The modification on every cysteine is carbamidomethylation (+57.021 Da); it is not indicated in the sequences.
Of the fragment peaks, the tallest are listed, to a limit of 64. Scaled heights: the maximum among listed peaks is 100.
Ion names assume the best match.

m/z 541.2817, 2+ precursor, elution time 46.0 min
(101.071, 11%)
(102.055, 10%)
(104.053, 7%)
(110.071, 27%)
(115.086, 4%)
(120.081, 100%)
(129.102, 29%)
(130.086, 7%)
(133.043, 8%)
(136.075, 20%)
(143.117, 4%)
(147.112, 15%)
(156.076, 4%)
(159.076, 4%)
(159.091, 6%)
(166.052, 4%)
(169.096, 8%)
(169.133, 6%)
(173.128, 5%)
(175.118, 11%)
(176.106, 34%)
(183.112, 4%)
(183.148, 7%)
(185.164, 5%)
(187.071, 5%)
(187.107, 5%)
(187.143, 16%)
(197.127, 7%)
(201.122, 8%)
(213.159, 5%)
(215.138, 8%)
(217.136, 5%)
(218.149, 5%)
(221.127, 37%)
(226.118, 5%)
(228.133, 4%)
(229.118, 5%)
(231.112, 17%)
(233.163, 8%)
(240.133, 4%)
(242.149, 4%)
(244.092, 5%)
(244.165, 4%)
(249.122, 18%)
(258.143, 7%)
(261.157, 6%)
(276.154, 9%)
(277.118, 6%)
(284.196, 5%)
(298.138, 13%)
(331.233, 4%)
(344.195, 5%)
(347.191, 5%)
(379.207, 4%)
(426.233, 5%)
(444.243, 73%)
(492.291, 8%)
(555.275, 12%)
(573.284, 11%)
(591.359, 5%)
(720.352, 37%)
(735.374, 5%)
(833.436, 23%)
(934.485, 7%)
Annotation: imm(E) = 102.055; imm(F) = 120.081; y1-H2O = 129.102; y1-NH3 = 130.086; y1 = 147.112; internal PA = 169.096; internal TI-CO = 187.143; internal TI-H2O = 197.127; internal TI = 215.138; a2 = 221.127; b2-H2O = 231.112; internal IF-CO = 233.163; b2 = 249.122; y2-H2O = 258.143; internal IF = 261.157; y2 = 276.154; internal FE = 277.118; internal EPA = 298.138; b3-H2O = 344.195; y3 = 347.191; y4-H2O = 426.233; y4 = 444.243; y5-H2O = 555.275; y5 = 573.284; y6 = 720.352; b6 = 735.374; y7 = 833.436; y8 = 934.485
Putative peptide: FTIFEPAEK - 0.99
Modified residues: none
Elemental formula: C52H76N10O15
Calculated mass: 1080.5492 Da
Precursor error: -0.3 ppm
Measured neutral mass: 1080.549 Da

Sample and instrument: The sample was sourced from Actinia fragacea. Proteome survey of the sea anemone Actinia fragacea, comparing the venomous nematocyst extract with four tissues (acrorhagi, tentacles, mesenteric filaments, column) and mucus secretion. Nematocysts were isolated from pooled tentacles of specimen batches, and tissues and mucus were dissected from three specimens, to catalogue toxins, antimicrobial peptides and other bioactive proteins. The sample: extract: SDT buffer protein extract, trypsin digest. Protein digestion was performed with trypsin. Which instrument and fragmentation? Q Exactive HF and HCD.